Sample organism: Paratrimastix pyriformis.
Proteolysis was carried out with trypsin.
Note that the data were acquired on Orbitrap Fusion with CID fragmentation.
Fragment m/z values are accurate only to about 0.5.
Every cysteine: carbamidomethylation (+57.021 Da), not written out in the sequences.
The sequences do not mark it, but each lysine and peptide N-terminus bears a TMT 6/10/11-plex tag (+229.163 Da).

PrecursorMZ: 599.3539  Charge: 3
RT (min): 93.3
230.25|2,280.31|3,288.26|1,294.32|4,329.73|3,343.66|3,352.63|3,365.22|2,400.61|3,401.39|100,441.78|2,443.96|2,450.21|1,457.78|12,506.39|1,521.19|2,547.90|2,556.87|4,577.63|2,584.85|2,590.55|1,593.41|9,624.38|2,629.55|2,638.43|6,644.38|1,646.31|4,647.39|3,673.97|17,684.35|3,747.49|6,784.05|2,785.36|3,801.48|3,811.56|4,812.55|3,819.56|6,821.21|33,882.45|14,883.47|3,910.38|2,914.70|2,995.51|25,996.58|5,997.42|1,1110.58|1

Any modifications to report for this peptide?
None.

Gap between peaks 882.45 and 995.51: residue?
A gap of 113.06 fits leucine or isoleucine (L/I), residue mass 113.08.

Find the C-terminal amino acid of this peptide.
Arginine (R).

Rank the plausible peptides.
KVDLPTYAFQR
Conf.: near certain

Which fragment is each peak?
450.21 [y3], 684.35 [y5], 785.36 [y6], 882.45 [y7], 441.78 [y7++], 995.51 [y8], 1110.58 [y9], 294.32 [b1++], 343.66 [b2++], 801.48 [b3], 401.39 [b3++], 914.70 [b4], 457.78 [b4++], 556.87 [b6++], 638.43 [b7++], 673.97 [b8++], 747.49 [b9++], 811.56 [b10++], 593.41 [precursor-H2O+++], 883.47 [y7 13C], 996.58 [y8 13C]

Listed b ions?
b1, b2, b3, b4, b6, b7, b8, b9 and b10.

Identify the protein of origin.
Narbonolide/10-deoxymethynolide synthase PikA1 (PAPYR_8948, A0ABQ8U9J5), residues 14546 to 14556.

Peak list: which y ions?
y3, y5, y6, y7, y8 and y9.